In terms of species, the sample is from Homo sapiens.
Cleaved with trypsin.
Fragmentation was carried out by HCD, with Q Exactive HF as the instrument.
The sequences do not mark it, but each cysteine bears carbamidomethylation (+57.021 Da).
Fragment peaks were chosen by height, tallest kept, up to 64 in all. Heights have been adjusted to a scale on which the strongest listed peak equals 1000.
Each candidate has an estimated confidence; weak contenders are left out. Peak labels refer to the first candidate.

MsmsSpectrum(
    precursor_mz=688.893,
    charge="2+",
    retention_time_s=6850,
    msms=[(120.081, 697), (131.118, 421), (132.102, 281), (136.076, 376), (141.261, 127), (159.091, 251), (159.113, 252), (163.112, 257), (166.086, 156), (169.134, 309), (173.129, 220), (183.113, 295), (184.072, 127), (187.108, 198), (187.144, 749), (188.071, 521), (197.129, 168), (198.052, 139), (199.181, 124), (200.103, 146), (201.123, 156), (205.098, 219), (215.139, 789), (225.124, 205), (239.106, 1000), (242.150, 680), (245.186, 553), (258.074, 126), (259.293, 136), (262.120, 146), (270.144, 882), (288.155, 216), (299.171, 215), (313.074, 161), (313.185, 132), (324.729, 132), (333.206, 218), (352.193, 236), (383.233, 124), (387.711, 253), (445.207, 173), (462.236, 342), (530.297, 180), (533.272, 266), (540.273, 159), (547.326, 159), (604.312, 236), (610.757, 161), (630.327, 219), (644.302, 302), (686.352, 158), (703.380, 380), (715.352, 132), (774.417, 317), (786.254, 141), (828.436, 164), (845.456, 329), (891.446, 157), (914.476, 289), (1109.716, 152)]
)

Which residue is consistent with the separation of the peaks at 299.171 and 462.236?
The distance between the peaks is 163.065, which fits the residue mass of tyrosine (Y), 163.063.

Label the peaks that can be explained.
ion	m/z
y1 +L	132.102
y2 +L	245.186
b2 +LQ	242.150
b3 +G	299.171
b4 +Y	462.236
b6 +LQ	703.380
b7 +A	774.417
b8 +A	845.456
b2-NH3	225.124
b4-NH3	445.207
b6-NH3	686.352
b8-NH3	828.436
b9-H2O	914.476
int SVT-H2O	270.144
int SVT	288.155
int LQA	313.185
Y immonium	136.076

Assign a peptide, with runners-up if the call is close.
1) LQGYLQAASVTLL - 99%

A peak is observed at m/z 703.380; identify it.
Assignment for m/z 703.380: b6, i.e. the first 6 residues (LQGYLQ), charge 1+.

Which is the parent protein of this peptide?
Exportin-2 (CSE1L, P55060), residues 959 to 971.

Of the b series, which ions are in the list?
b2, b3, b4, b6, b7 and b8.